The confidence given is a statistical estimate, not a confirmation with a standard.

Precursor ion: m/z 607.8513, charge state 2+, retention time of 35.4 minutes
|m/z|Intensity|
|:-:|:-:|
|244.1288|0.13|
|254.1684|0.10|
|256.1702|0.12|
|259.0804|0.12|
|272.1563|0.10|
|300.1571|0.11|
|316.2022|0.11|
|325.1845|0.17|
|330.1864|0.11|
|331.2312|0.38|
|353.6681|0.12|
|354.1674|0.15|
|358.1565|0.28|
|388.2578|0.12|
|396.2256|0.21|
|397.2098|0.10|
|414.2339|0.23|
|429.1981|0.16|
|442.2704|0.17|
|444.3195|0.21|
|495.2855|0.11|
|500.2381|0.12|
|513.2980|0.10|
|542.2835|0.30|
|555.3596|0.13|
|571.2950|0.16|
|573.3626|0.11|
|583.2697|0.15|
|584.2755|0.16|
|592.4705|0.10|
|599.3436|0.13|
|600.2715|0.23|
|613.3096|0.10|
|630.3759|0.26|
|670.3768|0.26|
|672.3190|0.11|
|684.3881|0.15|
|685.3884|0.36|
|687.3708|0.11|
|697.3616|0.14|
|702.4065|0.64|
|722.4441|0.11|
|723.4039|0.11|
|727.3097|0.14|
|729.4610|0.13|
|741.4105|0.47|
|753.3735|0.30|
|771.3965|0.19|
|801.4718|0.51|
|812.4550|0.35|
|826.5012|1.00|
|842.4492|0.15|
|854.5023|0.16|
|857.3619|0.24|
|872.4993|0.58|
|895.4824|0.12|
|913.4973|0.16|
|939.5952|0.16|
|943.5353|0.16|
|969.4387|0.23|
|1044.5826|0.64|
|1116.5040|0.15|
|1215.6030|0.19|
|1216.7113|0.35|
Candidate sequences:
  AVTAAVEELKAL - firm
Modifications: none
Formula: C54H95N13O18
Theoretical neutral mass: 1213.6918 Da
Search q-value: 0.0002
Termini: one end was not made by the enzyme
Order taken from the database: A1-V2, K10-L12
Fragment ions:
  244.13 internal TAA
  272.16 b3
  325.18 b4-H2O
  331.23 y3
  358.16 internal VEE
  396.23 b5-H2O
  414.23 b5
  429.20 internal AVEE
  444.32 y4
  495.29 b6-H2O
  513.30 b6
  555.36 y5-H2O
  573.36 y5
  599.34 prec-NH3 2+
  684.39 y6-H2O
  685.39 y6-NH3
  702.41 y6
  753.37 b8-H2O
  771.40 b8
  801.47 y7
  854.50 y8-H2O
  872.50 y8
  943.54 y9
  1044.58 y10

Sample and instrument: The study's record names Saccharomyces cerevisiae and Escherichia coli str. K-12 substr. W3110. Sample conditions: extract: newly synthesised protein eluate (amino acid-blocked streptavidin beads). The protein sample was treated with trypsin for digestion. Instrument used: Bruker Daltonics timsTOF series.